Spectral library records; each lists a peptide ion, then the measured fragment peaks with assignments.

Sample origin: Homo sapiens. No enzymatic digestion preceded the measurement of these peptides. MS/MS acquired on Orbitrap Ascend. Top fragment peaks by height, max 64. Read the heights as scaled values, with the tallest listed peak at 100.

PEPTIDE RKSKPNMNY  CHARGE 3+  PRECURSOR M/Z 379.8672
• 110.07 (4)
• 119.05 (11)
• 120.08 (6)
• 123.04 (5)
• 129.10 (15)
• 135.03 (6)
• 136.08 (100) [immonium Y]
• 147.04 (5)
• 165.05 (20)
• 182.08 (18) [y1]
• 212.10 (11)
• 221.17 (6)
• 292.16 (4)
• 296.17 (4)
• 315.18 (8)
• 320.17 (3)
• 333.71 (4)
• 343.14 (4) [internal PNM]
• 343.54 (9)
• 348.21 (5)
• 356.22 (12) [b6 2+]
• 358.21 (5)
• 358.88 (8)
• 364.73 (3)
• 364.88 (9)
• 369.22 (3)
• 374.54 (3)
• 375.23 (5)
• 377.74 (5)
• 382.21 (5)
• 383.74 (8)
• 396.21 (4)
• 398.24 (4)
• 411.23 (3)
• 413.23 (4) [b7-NH3 2+]
• 420.77 (4)
• 423.73 (4)
• 429.76 (5)
• 441.26 (4)
• 443.75 (5)
• 447.22 (4)
• 458.27 (7)
• 461.73 (6)
• 471.24 (5) [internal KPNM]
• 471.79 (4)
• 472.26 (7)
• 478.76 (16) [b8 2+]
• 481.27 (7)
• 490.27 (5)
• 500.33 (9) [b4]
• 552.33 (4)
• 684.70 (4)
• 694.40 (19) [b6-NH3]
• 766.47 (15)
• 776.45 (12)
• 808.45 (4)
• 822.41 (5)
• 833.87 (4)
• 842.47 (26) [b7]
• 844.85 (4)
• 939.49 (18) [b8-NH3]
• 957.49 (61)
• 970.56 (11)
• 1073.53 (8)
P(correct): 95%

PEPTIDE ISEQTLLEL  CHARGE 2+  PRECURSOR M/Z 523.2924
• 120.08 (3)
• 127.09 (3)
• 132.10 (30) [y1]
• 133.09 (5)
• 136.08 (3)
• 149.05 (2)
• 159.09 (3)
• 173.13 (7) [a2]
• 187.14 (22) [internal TL-CO]
• 197.13 (20) [internal TL-H2O]
• 201.12 (5) [b2]
• 215.14 (16) [internal TL]
• 219.13 (6)
• 225.12 (4)
• 229.12 (4)
• 243.13 (100) [y2-H2O]
• 244.09 (4)
• 257.12 (3)
• 261.14 (5) [y2]
• 281.05 (2)
• 283.05 (9)
• 285.04 (3)
• 298.18 (3)
• 310.21 (3) [internal TLL-H2O]
• 312.16 (3) [b3-H2O]
• 327.13 (8) [internal SEQ-H2O]
• 328.22 (4) [internal TLL]
• 330.17 (9) [b3]
• 336.68 (3)
• 342.20 (3)
• 342.24 (4)
• 345.14 (6) [internal SEQ]
• 358.20 (3)
• 374.23 (4) [y3]
• 393.25 (3)
• 411.26 (5)
• 423.19 (3)
• 425.24 (4)
• 427.22 (3)
• 429.27 (3)
• 440.21 (10) [b4-H2O]
• 458.22 (9) [b4]
• 505.15 (3)
• 507.23 (3)
• 508.28 (2)
• 526.29 (5)
• 541.26 (15) [b5-H2O]
• 553.30 (5)
• 559.27 (15) [b5]
• 571.31 (8)
• 636.34 (12)
• 637.32 (5)
• 654.35 (29) [b6-H2O]
• 655.34 (8)
• 672.36 (27) [b6]
• 740.41 (3)
• 749.42 (4)
• 757.44 (5) [a7]
• 767.43 (14) [b7-H2O]
• 768.42 (6) [b7-NH3]
• 785.44 (15) [b7]
• 828.48 (4)
• 896.48 (6) [b8-H2O]
• 914.48 (7) [b8]
P(correct): 99%